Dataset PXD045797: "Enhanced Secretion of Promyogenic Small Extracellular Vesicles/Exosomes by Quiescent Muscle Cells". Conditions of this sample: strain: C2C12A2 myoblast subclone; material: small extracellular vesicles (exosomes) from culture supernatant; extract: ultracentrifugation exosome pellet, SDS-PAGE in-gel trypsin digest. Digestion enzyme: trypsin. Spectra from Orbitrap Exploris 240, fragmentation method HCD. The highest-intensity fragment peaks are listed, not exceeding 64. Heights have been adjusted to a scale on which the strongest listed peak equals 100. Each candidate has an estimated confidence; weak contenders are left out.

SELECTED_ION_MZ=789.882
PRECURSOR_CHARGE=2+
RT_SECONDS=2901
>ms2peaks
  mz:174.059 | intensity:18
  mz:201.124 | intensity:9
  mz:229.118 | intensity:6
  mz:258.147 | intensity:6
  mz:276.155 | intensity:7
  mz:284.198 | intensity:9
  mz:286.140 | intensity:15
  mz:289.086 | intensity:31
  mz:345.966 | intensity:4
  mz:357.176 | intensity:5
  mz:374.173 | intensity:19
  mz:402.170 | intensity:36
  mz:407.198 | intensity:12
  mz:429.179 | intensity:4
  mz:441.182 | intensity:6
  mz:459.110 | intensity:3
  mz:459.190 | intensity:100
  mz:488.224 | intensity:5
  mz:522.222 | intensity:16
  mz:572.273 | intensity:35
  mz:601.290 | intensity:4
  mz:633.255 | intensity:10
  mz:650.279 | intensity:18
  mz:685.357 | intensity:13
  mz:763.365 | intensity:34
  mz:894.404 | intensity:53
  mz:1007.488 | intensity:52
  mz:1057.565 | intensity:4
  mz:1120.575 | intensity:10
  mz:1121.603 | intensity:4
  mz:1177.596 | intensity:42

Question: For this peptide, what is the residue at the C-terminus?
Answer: The residue is lysine (K).

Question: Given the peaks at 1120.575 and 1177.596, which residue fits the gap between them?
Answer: The observed gap, 57.021, agrees with the residue mass of glycine (G), 57.021.

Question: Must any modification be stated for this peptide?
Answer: Yes, specifically acetylation on the N-terminus.

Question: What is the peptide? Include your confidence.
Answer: [+42.0106]-MDLGLLMLQDMEK
Confidence: firm

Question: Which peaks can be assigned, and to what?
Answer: 276.155 y2 | 407.198 y3 | 522.222 y4 | 650.279 y5 | 763.365 y6 | 894.404 y7 | 1007.488 y8 | 1120.575 y9 | 1177.596 y10 | 174.059 b1 | 289.086 b2 | 402.170 b3 | 459.190 b4 | 572.273 b5 | 685.357 b6 | 258.147 y2-18 | 633.255 y5-17 | 441.182 b4-18 | 374.173 a3 | 201.124 internal DL-28 | 229.118 internal DL | 284.198 internal LGL | 286.140 internal DLG | 357.176 internal LQD

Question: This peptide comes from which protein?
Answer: N-acylglucosamine 2-epimerase (Renbp, A0A8Z1SL50), residues 2 to 14.

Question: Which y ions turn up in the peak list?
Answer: y2, y3, y4, y5, y6, y7, y8, y9 and y10.

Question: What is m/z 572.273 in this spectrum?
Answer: m/z 572.273 is labelled b5, which refers to the first 5 residues (MDLGL), charge 1+.

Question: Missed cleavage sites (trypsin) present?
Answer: The peptide contains none.